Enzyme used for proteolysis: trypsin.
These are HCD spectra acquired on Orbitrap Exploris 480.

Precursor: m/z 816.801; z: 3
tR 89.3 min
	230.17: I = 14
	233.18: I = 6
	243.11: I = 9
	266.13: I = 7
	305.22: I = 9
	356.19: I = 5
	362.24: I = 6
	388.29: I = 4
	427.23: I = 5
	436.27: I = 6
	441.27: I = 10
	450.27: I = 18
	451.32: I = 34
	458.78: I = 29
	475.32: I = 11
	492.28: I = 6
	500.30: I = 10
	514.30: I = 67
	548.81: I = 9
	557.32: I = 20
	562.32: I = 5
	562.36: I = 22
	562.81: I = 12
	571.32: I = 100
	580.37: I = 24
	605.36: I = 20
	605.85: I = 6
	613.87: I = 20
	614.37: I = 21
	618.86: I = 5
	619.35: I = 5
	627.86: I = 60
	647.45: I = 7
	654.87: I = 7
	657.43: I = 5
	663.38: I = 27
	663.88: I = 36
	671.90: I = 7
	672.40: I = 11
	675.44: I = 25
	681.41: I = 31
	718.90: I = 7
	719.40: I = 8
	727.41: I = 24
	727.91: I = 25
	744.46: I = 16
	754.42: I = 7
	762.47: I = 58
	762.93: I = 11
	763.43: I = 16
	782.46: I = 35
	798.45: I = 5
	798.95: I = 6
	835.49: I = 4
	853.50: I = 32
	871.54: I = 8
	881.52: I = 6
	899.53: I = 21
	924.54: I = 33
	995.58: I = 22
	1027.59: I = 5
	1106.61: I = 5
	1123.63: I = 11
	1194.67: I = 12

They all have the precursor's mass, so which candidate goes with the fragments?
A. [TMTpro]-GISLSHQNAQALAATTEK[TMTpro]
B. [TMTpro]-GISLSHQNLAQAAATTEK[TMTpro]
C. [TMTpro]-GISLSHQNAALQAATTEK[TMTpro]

Final answer: B, [TMTpro]-GISLSHQNLAQAAATTEK[TMTpro].

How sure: high, 99%
Marked peaks: 451.32 y1, 580.37 y2, 681.41 y3, 782.46 y4, 853.50 y5, 924.54 y6, 995.58 y7, 1123.63 y8, 1194.67 y9, 362.24 b1, 475.32 b2, 562.36 b3, 675.44 b4, 762.47 b5, 899.53 b6, 450.27 b6(2+), 1027.59 b7, 514.30 b7(2+), 571.32 b8(2+), 627.86 b9(2+), 663.38 b10(2+), 727.41 b11(2+), 762.93 b12(2+), 798.45 b13(2+), 835.49 y5-H2O, 1106.61 y8-NH3, 657.43 b4-H2O, 744.46 b5-H2O, 881.52 b6-H2O, 441.27 b6-H2O(2+), 562.81 b8-NH3(2+), 618.86 b9-H2O(2+), 619.35 b9-NH3(2+), 654.87 b10-NH3(2+), 718.90 b11-NH3(2+), 754.42 b12-NH3(2+), 647.45 a4, 871.54 a6, 243.11 QN internal, 266.13 HQ internal, 356.19 QNL internal, 427.23 QNLA internal, 305.22 whole tag, 663.88 b10(2+)+i, 719.40 b11-NH3(2+)+i, 727.91 b11(2+)+i, 763.43 b12(2+)+i, 798.95 b13(2+)+i